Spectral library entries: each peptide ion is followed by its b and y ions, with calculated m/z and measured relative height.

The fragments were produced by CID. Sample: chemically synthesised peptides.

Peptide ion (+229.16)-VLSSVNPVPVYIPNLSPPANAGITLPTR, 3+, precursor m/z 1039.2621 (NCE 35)
329.239 2 b1
373.219 25 y3
379.232 1 y7^2
414.751 2 y8^2
442.323 2 b2
486.303 6 y4
507.291 3 y10^2
529.355 4 b3
555.817 3 y11^2
587.351 17 y5
604.343 17 y12^2
616.387 5 b4
647.859 7 y13^2
700.435 4 y6
704.401 3 y14^2
715.455 10 b5
757.457 14 y7
809.949 88 y16^2
828.494 15 y8
829.498 23 b6
866.491 15 y17^2
926.551 7 b7
942.537 9 y9
948.023 15 y18^2
997.557 6 y19^2
1013.574 11 y10
1025.619 62 b8
1046.083 4 y20^2
1095.618 6 y21^2
1110.627 11 y11
1144.144 7 y22^2
1201.166 7 y23^2
1207.679 100 y12
1221.740 20 b10
1250.700 5 y24^2
1294.711 48 y13
1337.732 2 y26^2
1384.804 15 b11
1394.274 4 y27^2
1407.795 4 y14
1497.888 78 b12
1618.891 48 y16
1708.984 1 b14
1731.975 2 y17
1822.068 6 b15
1895.039 1 y18
1909.100 14 b16

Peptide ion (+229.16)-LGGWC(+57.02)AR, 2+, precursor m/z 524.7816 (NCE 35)
175.119 16 y1
246.156 6 y2
343.254 30 b1
400.276 10 b2
406.187 4 y3
457.297 18 b3
592.266 4 y4
643.377 37 b4
649.287 12 y5
706.309 100 y6
803.407 57 b5
874.444 42 b6

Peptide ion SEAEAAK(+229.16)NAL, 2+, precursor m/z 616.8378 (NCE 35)
217.082 1 b2
288.119 2 b3
317.182 4 y3
408.761 1 y6^2
417.162 4 b4
458.750 4 b7^2
473.282 4 y7^2
488.199 5 b5
508.801 10 y8^2
515.772 21 b8^2
551.291 100 b9^2
559.236 19 b6
573.322 2 y9^2
674.440 16 y4
745.477 14 y5
816.514 11 y6
916.494 18 b7
945.557 2 y7
1016.594 1 y8
1030.537 1 b8

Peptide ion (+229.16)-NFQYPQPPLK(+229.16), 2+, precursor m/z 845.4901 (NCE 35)
344.213 8 b1
376.276 11 y1
489.360 3 y2
491.282 13 b2
586.413 10 y3
619.340 40 b3
683.465 100 y4
782.403 68 b4
811.524 3 y5
879.456 2 b5
908.577 58 y6
1007.515 43 b6
1071.640 14 y7
1199.699 3 y8
1314.704 3 b9
1346.767 3 y9